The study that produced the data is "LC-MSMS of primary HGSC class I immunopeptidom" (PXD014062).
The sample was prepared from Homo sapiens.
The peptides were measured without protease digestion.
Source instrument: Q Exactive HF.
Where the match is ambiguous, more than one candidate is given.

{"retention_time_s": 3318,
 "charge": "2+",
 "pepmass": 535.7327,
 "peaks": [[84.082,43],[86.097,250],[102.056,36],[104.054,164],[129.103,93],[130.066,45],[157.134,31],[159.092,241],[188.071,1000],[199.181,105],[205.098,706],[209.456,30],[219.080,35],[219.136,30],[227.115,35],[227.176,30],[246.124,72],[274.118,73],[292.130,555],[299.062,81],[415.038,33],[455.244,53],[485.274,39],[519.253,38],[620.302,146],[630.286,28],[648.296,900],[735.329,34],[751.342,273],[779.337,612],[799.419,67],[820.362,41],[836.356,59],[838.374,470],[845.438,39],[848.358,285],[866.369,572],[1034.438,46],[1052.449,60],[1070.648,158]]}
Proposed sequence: SRTSSEMSW
P(correct): 0.99
Alternatives: none in contention
Mods: none
Molecular formula: C43H67N13O17S
Intensity explained: 68%
Cleavages seen: 4 of 8
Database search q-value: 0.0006
Protein: Thioredoxin-interacting protein (TXNIP, Q9H3M7)
Protein positions: 311-319
Species: Homo sapiens
Precursor neutral mass: 1069.451 Da
Peak labels: 102.056 -> immonium E; 104.054 -> immonium M; 159.092 -> immonium W; 205.098 -> y1; 219.080 -> int MS; 227.115 -> b2-NH3; 274.118 -> y2-H2O; 292.130 -> y2; 519.253 -> b5; 620.302 -> a6; 630.286 -> b6-H2O; 648.296 -> b6; 751.342 -> a7; 779.337 -> b7; 838.374 -> a8; 848.358 -> b8-H2O; 866.369 -> b8